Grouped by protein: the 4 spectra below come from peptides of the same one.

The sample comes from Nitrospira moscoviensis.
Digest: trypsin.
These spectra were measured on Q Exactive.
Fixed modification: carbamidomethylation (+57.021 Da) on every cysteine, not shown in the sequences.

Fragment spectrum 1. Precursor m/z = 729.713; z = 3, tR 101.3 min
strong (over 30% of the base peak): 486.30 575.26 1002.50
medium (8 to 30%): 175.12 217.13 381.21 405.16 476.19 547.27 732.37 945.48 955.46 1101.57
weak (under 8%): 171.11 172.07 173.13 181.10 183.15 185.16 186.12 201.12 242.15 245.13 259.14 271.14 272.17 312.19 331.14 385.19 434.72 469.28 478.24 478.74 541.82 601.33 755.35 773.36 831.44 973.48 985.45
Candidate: PFCAVPTLSLVGNVMDPITR (confident)
Peak identities: y4+ = 486.30; b5+ = 575.26; y9+ = 1002.50; b4+ = 476.19; y6+ = 732.37; y1+ = 175.12; b3+ = 405.16; a5+ = 547.27; y8+ = 945.48; b9-H2O+ = 955.46; y10+ = 1101.57; a2+ = 217.13; y5+ = 601.33; b7+ = 773.36; b9+ = 973.48; y7+ = 831.44; b2+ = 245.13; int LS = 201.12; b7-H2O+ = 755.35; int CAV = 331.14; int VGN = 271.14; int LS-CO = 173.13; int GN = 172.07; y2-NH3+ = 259.14; y3-H2O++ = 186.12; int AV = 171.11; int PTL = 312.19

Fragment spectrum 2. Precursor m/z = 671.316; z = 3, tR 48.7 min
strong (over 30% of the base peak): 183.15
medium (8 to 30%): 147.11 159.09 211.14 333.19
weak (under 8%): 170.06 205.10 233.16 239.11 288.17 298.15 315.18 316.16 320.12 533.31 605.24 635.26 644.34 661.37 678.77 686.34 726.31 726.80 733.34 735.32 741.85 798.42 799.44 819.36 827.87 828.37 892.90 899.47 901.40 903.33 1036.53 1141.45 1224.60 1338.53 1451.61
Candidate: PIFGDNGSGMHTHQSIWK (confident)
Peak identities: a2+ = 183.15; y2+ = 333.19; b2+ = 211.14; Imm-W = 159.09; y1+ = 147.11; y16++ = 901.40; y4+ = 533.31; y6+ = 798.42; y2-NH3+ = 316.16; y15++ M+1 = 828.37; y8+ = 1036.53; y7+ = 899.47; y15++ = 827.87; y13++ = 741.85; y5+ = 661.37; y2-H2O+ = 315.18; int HT = 239.11; y10+ = 1224.60; int FG = 205.10; y15-NH3++ = 819.36; int FGD = 320.12

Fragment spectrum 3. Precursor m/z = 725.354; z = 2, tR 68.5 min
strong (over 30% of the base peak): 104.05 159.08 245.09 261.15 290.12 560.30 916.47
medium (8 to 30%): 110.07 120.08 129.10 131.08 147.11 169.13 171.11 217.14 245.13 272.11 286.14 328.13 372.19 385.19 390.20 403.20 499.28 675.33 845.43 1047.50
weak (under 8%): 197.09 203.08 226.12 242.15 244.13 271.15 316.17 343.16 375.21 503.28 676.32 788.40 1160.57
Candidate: SAMLMAGLDGIENK (confident)
Peak identities: Imm-M = 104.05; b3+ = 290.12; y9+ = 916.47; y2+ = 261.15; y5+ = 560.30; b2+ = 159.08; int ML-CO = 217.14; y8+ = 845.43; y1-H2O+ = 129.10; y10+ = 1047.50; b4+ = 403.20; int ML = 245.13; y3-H2O+ = 372.19; y3+ = 390.20; y6+ = 675.33; b3-H2O+ = 272.11; y1+ = 147.11; int GLD = 286.14; b4-H2O+ = 385.19; a2+ = 131.08; int GL = 171.11; y7+ = 788.40; y2-NH3+ = 244.13; int GLDG = 343.16; y4+ = 503.28; int AML = 316.17; int AM = 203.08; a4+ = 375.21; int AGL = 242.15

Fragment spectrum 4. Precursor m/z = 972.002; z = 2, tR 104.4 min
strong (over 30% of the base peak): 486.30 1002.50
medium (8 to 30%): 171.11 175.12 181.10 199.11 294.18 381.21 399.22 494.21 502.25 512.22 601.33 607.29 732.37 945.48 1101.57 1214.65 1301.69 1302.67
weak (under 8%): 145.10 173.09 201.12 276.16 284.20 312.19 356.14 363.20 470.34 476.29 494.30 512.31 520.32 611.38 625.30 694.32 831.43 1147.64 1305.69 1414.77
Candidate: CAVPTLSLVGNVMDPITR (confident)
Peak identities: y4+ = 486.30; y9+ = 1002.50; int PT-H2O = 181.10; y10+ = 1101.57; y12+ = 1301.69; int PT = 199.11; y6+ = 732.37; int PTL-H2O = 294.18; y11+ = 1214.65; int PTLS = 399.22; y1+ = 175.12; y8+ = 945.48; int AV = 171.11; y5+ = 601.33; y2+ = 276.16; int PTL = 312.19; int PTLSLV = 611.38; int PTLSL = 512.31; y13+ = 1414.77; int LS = 201.12; y7+ = 831.43

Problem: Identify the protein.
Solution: Glutamine synthetase (glnA, A0A0K2G9R8).

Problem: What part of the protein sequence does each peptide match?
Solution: PFCAVPTLSLVGNVMDPITR (79-98), CAVPTLSLVGNVMDPITR (81-98), PIFGDNGSGMHTHQSIWK (258-275), SAMLMAGLDGIENK (372-385).

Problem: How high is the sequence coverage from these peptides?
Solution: Residue count: 52 covered of 469 total (11%).